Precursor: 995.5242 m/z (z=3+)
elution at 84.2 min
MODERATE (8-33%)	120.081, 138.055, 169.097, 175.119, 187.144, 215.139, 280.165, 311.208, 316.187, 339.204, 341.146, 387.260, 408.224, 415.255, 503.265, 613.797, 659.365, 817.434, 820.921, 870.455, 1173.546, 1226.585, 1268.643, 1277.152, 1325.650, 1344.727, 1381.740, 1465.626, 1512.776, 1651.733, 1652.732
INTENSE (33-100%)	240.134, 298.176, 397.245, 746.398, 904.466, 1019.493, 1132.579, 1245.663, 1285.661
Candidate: LTTVPEENREVIMQVLLDSASPMQKR 99%
Formula: C127H218N36O42S2 | Calculated mass: 2983.5471 Da | Mass error: +1.2 ppm | Share of listed intensity explained: 66% | Bond coverage: 15 of 25 | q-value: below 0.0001 | Measured neutral mass: 2983.551 Da
Labelled peaks: 175.12 = y1, 659.37 = y5, 746.40 = y6, 817.43 = y7, 904.47 = y8, 1019.49 = y9, 1132.58 = y10, 1245.66 = y11, 1344.73 = y12, 1285.66 = y22^2+, 215.14 = b2, 316.19 = b3, 415.26 = b4, 1268.64 = b11, 1381.74 = b12, 1512.78 = b13, 820.92 = b14^2+, 870.46 = b15^2+, 1277.15 = y22-NH3^2+, 298.18 = b3-H2O, 397.25 = b4-H2O, 187.14 = a2, 387.26 = a4

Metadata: Species sampled: Dicentrarchus labrax. Serum proteins run briefly into SDS-PAGE, excised as a single band, trypsin digested; peptides separated by reverse-phase nanoLC (Vanquish Neo) and analysed label-free on an Orbitrap Exploris 480. Sample details: material: blood serum. For digestion, trypsin was used. Source instrument: Orbitrap Exploris 480.